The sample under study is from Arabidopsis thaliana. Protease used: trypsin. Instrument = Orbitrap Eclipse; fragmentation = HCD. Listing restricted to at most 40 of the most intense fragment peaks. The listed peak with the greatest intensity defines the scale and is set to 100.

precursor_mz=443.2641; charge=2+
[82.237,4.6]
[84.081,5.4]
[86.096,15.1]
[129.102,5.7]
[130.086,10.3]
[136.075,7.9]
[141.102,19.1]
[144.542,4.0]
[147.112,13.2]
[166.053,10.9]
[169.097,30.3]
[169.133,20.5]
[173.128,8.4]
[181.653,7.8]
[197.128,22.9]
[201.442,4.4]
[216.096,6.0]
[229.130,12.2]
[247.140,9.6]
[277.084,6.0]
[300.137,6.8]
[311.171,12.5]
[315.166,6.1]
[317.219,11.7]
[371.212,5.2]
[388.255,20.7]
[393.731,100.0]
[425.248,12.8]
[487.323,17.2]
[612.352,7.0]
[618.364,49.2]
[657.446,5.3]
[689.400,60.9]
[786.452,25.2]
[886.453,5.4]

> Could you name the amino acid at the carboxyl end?
That is lysine (K).

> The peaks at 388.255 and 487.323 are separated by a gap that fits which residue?
That is a gap of 99.068, so it matches valine (V) (residue mass 99.068).

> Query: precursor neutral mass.
First m/z − 1.00728, then × 2: 884.514 Da.

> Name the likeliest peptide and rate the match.
VPAMVAGLK 99%

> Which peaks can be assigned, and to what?
84.081 -> imm. K-NH3, 86.096 -> imm. L/I, 129.102 -> y1-H2O, 130.086 -> y1-NH3, 141.102 -> internal PA-CO, 147.112 -> y1, 169.097 -> internal PA, 169.133 -> a2, 197.128 -> b2, 300.137 -> internal PAM, 317.219 -> y3, 388.255 -> y4, 393.731 -> y8++, 487.323 -> y5, 618.364 -> y6, 689.400 -> y7, 786.452 -> y8

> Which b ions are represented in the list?
b2.

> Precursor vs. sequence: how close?
The calculated m/z is 443.2650, so the error is -1.9 ppm.

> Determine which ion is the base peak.
The peak at m/z 393.731 is y8++: the last 8 residues (PAMVAGLK), charge 2+.